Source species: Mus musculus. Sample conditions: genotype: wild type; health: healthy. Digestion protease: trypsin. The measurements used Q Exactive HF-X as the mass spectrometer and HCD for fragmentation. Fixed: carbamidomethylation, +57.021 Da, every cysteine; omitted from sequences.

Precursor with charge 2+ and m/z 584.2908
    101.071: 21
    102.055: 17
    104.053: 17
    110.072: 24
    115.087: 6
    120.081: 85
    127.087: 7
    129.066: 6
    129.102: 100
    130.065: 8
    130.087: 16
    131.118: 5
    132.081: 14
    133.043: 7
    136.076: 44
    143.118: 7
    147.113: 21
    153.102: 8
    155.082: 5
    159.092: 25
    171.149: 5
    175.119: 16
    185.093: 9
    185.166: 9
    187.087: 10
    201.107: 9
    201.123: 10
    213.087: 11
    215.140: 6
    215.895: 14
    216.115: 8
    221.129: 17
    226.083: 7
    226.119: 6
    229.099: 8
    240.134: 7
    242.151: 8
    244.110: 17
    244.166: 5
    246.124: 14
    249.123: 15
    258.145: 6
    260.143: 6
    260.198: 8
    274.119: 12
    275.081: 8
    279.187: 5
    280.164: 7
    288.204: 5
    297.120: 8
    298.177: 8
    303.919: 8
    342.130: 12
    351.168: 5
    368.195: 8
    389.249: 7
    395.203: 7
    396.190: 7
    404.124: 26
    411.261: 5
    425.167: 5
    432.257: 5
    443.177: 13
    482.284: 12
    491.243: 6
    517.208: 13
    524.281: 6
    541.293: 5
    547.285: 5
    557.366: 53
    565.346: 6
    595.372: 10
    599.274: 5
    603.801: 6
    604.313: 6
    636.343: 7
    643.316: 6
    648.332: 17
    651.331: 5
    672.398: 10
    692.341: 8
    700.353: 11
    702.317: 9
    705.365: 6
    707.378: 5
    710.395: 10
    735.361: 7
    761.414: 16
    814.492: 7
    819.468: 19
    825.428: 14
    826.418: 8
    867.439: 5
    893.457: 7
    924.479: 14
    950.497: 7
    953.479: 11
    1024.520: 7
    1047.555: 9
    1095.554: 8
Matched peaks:
immonium Y	136.076
immonium W	159.092
y1	175.119
a2	216.115
b2	244.110
y4	432.257
y5	547.285
y6	648.332
y7	761.414
y8	924.479
Possible identities:
1. GWYLTDLSGR 90%
Mods: none
Explained intensity: 14%
Taxon: Mus musculus
Residues whose order the peaks leave open: G1-W2, L7-G9
Probably co-isolated: MKPDETPMFDPSLLK (3+, m/z 583.63): y1 147.113, b2 260.143, y2 260.198, y5 557.366, y6 672.398, b6 702.317, y7 819.468, y8 950.497, y9 1047.555